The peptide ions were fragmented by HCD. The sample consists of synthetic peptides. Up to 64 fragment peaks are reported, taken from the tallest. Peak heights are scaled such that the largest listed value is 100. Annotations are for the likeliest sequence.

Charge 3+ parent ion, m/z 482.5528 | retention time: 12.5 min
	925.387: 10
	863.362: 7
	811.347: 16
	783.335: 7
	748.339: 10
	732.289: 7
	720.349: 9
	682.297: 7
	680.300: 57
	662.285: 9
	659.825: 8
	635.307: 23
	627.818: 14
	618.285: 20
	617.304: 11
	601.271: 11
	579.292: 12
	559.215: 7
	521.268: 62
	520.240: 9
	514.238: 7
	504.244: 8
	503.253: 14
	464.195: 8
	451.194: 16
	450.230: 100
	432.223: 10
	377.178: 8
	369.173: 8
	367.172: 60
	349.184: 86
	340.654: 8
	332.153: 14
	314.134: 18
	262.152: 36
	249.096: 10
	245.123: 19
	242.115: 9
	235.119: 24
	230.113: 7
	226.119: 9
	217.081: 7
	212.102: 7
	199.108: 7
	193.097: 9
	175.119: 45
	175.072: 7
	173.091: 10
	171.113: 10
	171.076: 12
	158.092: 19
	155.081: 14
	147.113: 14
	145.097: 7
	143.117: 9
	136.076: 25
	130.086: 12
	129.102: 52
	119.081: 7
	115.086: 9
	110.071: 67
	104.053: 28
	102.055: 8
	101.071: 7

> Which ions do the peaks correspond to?
y1 = 175.12 | y2 = 262.15 | y3 = 349.18 | y4 = 450.23 | y5 = 521.27 | y6 = 635.31 | b2 = 230.11 | b3 = 367.17 | b6 = 680.30 | b6^2 = 340.65 | b7 = 811.35 | b8 = 925.39 | y1-17 = 158.09 | y2-17 = 245.12 | y3-17 = 332.15 | y4-18 = 432.22 | y5-18 = 503.25 | y5-17 = 504.24 | y6-18 = 617.30 | y6-17 = 618.29 | y7-18 = 748.34 | y8-18 = 863.36 | b2-18 = 212.10 | b6-18 = 662.29 | int AT-28 = 145.10 | int AT-18 = 155.08 | int PT-28 = 171.11 | int AT = 173.09 | int SS = 175.07 | int PT = 199.11 | int TD = 217.08 | int HP = 235.12 | int PTD = 314.13 | int HPTD = 451.19 | int PTDMN = 559.22 | Imm-Q = 101.07 | Imm-M = 104.05 | Imm-H = 110.07

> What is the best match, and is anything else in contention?
TQHPTDMNATSSR (prob. 99%)